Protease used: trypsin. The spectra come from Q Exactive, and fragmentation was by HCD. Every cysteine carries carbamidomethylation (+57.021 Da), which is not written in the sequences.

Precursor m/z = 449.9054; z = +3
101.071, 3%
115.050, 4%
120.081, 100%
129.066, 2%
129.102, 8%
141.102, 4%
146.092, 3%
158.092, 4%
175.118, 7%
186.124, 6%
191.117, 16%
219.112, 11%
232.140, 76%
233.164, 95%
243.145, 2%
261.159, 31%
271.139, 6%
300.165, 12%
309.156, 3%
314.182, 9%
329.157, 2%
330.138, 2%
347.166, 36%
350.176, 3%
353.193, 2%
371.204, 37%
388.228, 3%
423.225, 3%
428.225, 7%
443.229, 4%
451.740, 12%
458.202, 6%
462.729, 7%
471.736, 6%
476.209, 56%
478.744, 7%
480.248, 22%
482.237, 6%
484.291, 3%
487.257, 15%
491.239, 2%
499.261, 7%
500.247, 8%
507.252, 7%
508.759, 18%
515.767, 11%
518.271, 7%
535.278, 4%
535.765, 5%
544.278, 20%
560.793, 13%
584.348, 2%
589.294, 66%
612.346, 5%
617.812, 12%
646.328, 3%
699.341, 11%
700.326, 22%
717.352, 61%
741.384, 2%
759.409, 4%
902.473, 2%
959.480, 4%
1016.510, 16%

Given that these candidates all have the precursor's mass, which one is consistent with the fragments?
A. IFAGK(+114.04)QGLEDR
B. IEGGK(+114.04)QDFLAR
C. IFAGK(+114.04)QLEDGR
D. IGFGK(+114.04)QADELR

Answer C: IFAGK(+114.04)QLEDGR. Ion matches (b and y): 11 for A, 3 for B, 14 for C and 5 for D.

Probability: 0.99
Peak identities: 175.118: y1 | 232.140: y2 | 347.166: y3 | 476.209: y4 | 589.294: y5 | 717.352: y6 | 959.480: y7 | 480.248: y7(2+) | 1016.510: y8 | 508.759: y8(2+) | 544.278: y9(2+) | 617.812: y10(2+) | 261.159: b2 | 759.409: b6 | 158.092: y1-NH3 | 329.157: y3-H2O | 330.138: y3-NH3 | 458.202: y4-H2O | 699.341: y6-H2O | 700.326: y6-NH3 | 350.176: y6-H2O(2+) | 471.736: y7-NH3(2+) | 500.247: y8-NH3(2+) | 535.765: y9-NH3(2+) | 314.182: b3-H2O | 371.204: b4-H2O | 233.164: a2 | 129.066: internal AG | 191.117: internal FA-CO | 219.112: internal FA | 300.165: internal GK(+114.04) | 428.225: internal GK(+114.04)Q | 499.261: internal AGK(+114.04)Q | 518.271: internal FAGK(+114.04) | 101.071: Imm-Q | 120.081: Imm-F